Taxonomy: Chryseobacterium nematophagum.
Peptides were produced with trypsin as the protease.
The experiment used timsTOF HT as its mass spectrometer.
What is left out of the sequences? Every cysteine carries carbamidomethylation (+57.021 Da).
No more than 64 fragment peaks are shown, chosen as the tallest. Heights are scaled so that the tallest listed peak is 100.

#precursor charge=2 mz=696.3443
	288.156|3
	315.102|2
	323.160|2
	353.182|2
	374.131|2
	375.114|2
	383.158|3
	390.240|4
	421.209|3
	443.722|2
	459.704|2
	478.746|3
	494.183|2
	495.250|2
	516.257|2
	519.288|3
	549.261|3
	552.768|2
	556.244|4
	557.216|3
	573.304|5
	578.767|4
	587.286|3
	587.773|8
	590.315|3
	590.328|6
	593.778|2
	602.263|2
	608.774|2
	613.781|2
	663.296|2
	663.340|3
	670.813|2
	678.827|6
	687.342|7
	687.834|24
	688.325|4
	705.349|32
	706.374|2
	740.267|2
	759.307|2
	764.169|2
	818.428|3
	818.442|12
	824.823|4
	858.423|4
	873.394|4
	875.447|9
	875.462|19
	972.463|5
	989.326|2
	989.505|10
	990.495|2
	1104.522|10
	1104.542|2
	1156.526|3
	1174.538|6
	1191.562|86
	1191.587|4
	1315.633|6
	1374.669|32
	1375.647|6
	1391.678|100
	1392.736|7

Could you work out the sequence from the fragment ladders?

With m/z 696.3443 and charge 2+, the precursor has a neutral mass of 1390.674 Da.

y series, read from the C-terminus, beginning at water plus a proton (19.018):
y ion 390.240: +371.222 = residues left unassigned
y ion 519.288: +129.048 = E
y ion 590.328: +71.040 = A
y ion 705.349: +115.021 = D
y ion 818.442: +113.093 = L/I
y ion 875.462: +57.020 = G
y ion 989.505: +114.043 = N
y ion 1104.522: +115.017 = D
y ion 1191.562: +87.040 = S
Difference between MH+ and the last y ion: 200.12 = perhaps L/I + S, or T + V (order unknown)

Stepping through the b ions from the N-terminus, beginning from a proton (1.007):
b ion 288.156: +287.149 = perhaps M + R (order unknown)
b ion 687.342: +399.186 = residues left unassigned
b ion 873.394: +186.052 = perhaps A + D, or E + G (order unknown)

Putting the steps together: (200.12 Da)SDNGLDAE(371.222 Da). This is not a full sequence. L is written for L/I.

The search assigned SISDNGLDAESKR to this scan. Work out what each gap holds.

The gap of 200.12 is SI, calculated 200.116.
The gap of 371.222 is SKR, calculated 371.228.
Calculated mass 1390.669 Da; observed 1390.674 Da.

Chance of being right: 99%
Fragment ions:
- 288.156: b3
- 353.182: y6 2+
- 374.131: int(SDNG)
- 390.240: y3
- 495.250: y9 2+
- 519.288: y4
- 552.768: y10 2+
- 556.244: b6-H2O
- 557.216: b6-NH3
- 573.304: y5-NH3
- 587.286: y11-H2O 2+
- 587.773: y11-NH3 2+
- 590.328: y5
- 687.342: b7
- 687.834: p-NH3 2+
- 688.325: y6-NH3
- 705.349: y6
- 818.442: y7
- 858.423: y8-NH3
- 873.394: b9
- 875.462: y8
- 972.463: y9-NH3
- 989.505: y9
- 1104.522: y10
- 1174.538: y11-NH3
- 1191.562: y11
- 1391.678: p